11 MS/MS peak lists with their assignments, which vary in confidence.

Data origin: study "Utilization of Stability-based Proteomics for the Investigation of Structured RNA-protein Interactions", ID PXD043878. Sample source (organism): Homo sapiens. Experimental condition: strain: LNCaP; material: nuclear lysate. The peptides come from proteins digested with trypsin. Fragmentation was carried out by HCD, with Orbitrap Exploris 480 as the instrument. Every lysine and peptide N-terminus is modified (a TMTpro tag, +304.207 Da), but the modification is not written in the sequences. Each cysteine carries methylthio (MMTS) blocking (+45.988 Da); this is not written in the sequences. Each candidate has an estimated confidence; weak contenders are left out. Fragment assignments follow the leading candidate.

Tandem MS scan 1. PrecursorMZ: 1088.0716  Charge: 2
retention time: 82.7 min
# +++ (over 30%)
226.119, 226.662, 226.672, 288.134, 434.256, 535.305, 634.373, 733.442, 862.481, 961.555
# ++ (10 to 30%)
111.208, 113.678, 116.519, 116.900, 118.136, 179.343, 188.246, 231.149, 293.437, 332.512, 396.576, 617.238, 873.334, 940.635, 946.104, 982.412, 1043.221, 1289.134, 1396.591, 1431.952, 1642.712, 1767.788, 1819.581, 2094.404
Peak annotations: 434.26 = b1 +E; 535.31 = b2 +T; 634.37 = b3 +V; 733.44 = b4 +V; 862.48 = b5 +E; 961.56 = b6 +V
Proposed sequence: ETVVEVPQVTWEDIGGL
ID confidence: strong, 90%
Close rivals: none found

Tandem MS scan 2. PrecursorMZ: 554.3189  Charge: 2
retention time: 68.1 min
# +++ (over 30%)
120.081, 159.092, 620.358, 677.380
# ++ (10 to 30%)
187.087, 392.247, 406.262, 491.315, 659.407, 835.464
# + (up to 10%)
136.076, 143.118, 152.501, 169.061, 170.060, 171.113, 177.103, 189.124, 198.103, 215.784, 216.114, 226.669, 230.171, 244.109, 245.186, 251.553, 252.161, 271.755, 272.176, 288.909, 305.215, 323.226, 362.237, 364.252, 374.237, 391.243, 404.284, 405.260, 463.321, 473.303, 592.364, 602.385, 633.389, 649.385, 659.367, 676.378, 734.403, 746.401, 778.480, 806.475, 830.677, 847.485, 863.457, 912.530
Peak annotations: 245.19 = y2 +IL; 392.25 = b1 +S; 491.32 = b2 +V; 620.36 = b3 +E; 677.38 = b4 +G; 863.46 = b5 +W; 473.30 = b2-H2O; 659.37 = b4-H2O; 364.25 = a1; 463.32 = a2; 592.36 = a3; 649.39 = a4; 835.46 = a5; 216.11 = int GW-CO; 244.11 = int GW; 159.09 = imm(W); 305.22 = intact tag
Proposed sequence: SVEGWIL
ID confidence: strong, 90%
Close rivals: none found

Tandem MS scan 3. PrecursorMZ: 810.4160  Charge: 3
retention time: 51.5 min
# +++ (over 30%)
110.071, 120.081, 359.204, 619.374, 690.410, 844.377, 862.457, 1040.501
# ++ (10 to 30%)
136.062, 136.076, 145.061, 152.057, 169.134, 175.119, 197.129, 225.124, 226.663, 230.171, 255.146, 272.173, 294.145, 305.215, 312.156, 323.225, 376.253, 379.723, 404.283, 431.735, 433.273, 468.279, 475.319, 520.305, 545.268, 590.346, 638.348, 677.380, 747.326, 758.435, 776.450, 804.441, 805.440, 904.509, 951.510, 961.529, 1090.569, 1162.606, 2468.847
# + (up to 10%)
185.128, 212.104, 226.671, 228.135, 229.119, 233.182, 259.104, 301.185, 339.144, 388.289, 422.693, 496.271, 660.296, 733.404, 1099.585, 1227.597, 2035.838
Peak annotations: 175.12 = y1 +R; 272.17 = y2 +P; 359.20 = y3 +S; 545.27 = y5 +AD; 660.30 = y6 +D; 747.33 = y7 +S; 844.38 = y8 +P; 422.69 = y8^2; 1040.50 = y10 +PV; 433.27 = b1 +Q; 520.31 = b2 +S; 619.37 = b3 +V; 690.41 = b4 +A; 805.44 = b5 +N(+0.98); 862.46 = b6 +G; 961.53 = b7 +V; 1090.57 = b8 +E; 255.15 = y2-NH3; 169.13 = int VP-CO; 197.13 = int VP; 229.12 = int VE; 305.22 = intact tag
Proposed sequence: QSVAN(+0.98)GVEISVPVPSDADSPR
ID confidence: very strong, 99%
Close rivals: none found

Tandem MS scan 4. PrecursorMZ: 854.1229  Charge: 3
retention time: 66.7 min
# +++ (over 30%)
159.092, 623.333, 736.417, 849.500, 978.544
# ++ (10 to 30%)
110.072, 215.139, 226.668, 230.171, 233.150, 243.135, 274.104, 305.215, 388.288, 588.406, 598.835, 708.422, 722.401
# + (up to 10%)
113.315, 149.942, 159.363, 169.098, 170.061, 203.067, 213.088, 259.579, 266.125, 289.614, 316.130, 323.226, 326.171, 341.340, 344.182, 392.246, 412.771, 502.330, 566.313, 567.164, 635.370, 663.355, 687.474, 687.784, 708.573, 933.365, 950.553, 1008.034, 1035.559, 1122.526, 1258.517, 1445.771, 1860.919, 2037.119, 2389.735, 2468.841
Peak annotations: 233.15 = y2 +TL; 392.25 = b1 +S; 566.31 = b3 +SS; 623.33 = b4 +G; 736.42 = b5 +L; 849.50 = b6 +L; 978.54 = b7 +E; 1008.03 = b13^2; 215.14 = y2-H2O; 344.18 = y3-H2O; 708.42 = a5; 950.55 = a7; 203.07 = int SD; 243.14 = int LE; 274.10 = int SDA; 316.13 = int EW; 635.37 = int KSD; 722.40 = int SKSD; 159.09 = imm(W); 305.22 = intact tag
Proposed sequence: SSSGLLEWESKSDALETL
ID confidence: strong, 90%
Close rivals: none found

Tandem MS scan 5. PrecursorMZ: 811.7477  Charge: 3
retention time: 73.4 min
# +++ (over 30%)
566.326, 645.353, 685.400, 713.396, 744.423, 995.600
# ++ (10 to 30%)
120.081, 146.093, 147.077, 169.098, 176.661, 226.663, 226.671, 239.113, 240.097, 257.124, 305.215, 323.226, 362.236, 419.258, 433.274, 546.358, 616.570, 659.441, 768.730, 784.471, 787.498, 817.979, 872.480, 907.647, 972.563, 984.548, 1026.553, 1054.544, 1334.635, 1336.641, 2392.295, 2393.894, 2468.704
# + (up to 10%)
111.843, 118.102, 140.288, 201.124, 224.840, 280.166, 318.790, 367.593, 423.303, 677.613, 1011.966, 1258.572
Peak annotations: 1334.64 = y11; 362.24 = b1 +G; 419.26 = b2 +G; 645.35 = b4 +PE; 744.42 = b5 +V; 872.48 = b6 +Q; 120.08 = imm(F); 305.22 = intact tag
Proposed sequence: GGPEVQQVPAGERPLWFIC
ID confidence: strong, 90%
Close rivals: none found

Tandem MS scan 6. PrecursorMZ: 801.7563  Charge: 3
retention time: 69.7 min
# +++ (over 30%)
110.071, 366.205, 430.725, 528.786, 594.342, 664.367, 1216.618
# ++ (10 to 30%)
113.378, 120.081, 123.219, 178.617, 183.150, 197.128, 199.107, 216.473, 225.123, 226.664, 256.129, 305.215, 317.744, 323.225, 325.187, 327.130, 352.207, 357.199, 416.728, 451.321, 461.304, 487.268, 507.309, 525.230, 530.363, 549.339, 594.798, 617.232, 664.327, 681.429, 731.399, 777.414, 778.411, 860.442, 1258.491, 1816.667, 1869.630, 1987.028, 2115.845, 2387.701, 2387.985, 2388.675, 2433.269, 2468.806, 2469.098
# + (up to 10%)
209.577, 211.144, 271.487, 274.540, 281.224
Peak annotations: 664.33 = y6; 777.41 = y7 +I; 1216.62 = y11; 507.31 = b2 +TT; 594.34 = b3 +S; 731.40 = b4 +H; 366.21 = b4^2; 860.44 = b5 +E; 430.73 = b5^2; 487.27 = b6^2 +L; 357.20 = b4-H2O^2; 528.79 = b7-H2O^2; 183.15 = int IP-CO; 211.14 = int IP; 325.19 = int IPN; 327.13 = int PND; 110.07 = imm(H); 305.22 = intact tag
Proposed sequence: TTSHELTIPNDLIGCIIGR
ID confidence: strong, 90%
Close rivals: none found

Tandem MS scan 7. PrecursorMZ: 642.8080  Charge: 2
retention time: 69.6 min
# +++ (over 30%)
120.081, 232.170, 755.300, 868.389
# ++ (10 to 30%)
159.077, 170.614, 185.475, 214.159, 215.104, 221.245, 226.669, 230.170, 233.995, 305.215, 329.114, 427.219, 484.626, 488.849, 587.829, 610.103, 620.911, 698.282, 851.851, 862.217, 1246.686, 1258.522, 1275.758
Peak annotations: 698.28 = b3 +ECD; 755.30 = b4 +G; 868.39 = b5 +L; 305.22 = intact tag
Proposed sequence: ECDGLVDAL
ID confidence: weak, 45%
Close rivals: none found

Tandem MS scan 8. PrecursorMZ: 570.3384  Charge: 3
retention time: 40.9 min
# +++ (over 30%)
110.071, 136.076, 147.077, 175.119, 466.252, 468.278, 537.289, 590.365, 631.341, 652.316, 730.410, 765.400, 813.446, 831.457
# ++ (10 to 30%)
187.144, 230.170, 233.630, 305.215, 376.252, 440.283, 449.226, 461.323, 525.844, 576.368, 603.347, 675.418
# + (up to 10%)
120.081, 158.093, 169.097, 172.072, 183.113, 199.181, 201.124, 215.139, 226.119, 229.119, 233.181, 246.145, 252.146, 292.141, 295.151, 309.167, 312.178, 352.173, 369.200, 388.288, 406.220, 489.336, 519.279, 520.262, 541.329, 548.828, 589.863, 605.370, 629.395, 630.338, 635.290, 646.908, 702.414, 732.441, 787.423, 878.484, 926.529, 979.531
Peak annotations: 147.08 = y1 +Q; 246.15 = y2 +V; 376.25 = b1 +A; 489.34 = b2 +L; 461.32 = b3^2 +K; 525.84 = b4^2 +E; 590.37 = b5^2 +E; 646.91 = b6^2 +I; 675.42 = b7^2 +G; 732.44 = b8^2 +N; 229.12 = y2-NH3; 305.22 = intact tag
Proposed sequence: ALKEEIGNVQ
ID confidence: very strong, 99%
Close rivals: none found

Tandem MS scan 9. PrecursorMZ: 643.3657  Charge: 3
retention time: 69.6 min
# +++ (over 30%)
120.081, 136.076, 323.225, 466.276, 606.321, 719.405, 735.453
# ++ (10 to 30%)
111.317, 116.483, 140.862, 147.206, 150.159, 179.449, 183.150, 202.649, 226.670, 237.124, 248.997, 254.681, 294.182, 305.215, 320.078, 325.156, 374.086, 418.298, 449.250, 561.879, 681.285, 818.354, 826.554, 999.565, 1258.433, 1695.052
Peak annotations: 466.28 = y4; 735.45 = y7 +GVL; 999.57 = y9 +TY; 606.32 = b2 +WD; 719.41 = b3 +I; 449.25 = y4-NH3; 136.08 = imm(Y); 305.22 = intact tag
Proposed sequence: WDIPITYGVLPPPR
ID confidence: strong, 90%
Close rivals: none found

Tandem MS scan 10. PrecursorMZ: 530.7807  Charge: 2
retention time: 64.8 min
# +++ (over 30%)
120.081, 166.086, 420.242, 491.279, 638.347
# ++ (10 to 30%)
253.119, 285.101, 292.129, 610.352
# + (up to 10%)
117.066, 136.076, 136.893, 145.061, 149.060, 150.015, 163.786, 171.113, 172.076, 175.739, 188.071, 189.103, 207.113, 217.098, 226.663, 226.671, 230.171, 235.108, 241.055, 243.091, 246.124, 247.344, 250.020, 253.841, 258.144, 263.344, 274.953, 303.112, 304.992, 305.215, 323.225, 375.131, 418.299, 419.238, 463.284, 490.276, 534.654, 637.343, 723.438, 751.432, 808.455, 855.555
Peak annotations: 166.09 = y1 +F; 253.12 = y2 +S; 420.24 = b1 +D; 491.28 = b2 +A; 638.35 = b3 +F; 751.43 = b4 +L; 808.46 = b5 +G; 235.11 = y2-H2O; 292.13 = y3-H2O; 463.28 = a2; 610.35 = a3; 723.44 = a4; 117.07 = int GS-CO; 145.06 = int GS; 171.11 = int LG; 258.14 = int LGS; 120.08 = imm(F); 305.22 = intact tag
Proposed sequence: DAFLGSF
ID confidence: very strong, 99%
Close rivals: none found

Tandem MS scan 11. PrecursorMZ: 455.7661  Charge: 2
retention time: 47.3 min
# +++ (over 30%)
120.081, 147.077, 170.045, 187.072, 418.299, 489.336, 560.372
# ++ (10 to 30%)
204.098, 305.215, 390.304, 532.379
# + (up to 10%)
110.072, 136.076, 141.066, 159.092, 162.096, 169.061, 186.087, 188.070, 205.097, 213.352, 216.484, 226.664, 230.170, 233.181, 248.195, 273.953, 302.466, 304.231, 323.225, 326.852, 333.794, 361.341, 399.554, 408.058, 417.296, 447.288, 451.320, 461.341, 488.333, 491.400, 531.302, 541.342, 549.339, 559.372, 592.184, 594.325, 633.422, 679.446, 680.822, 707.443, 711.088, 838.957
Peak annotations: no ion series assigned
Proposed sequence: unidentified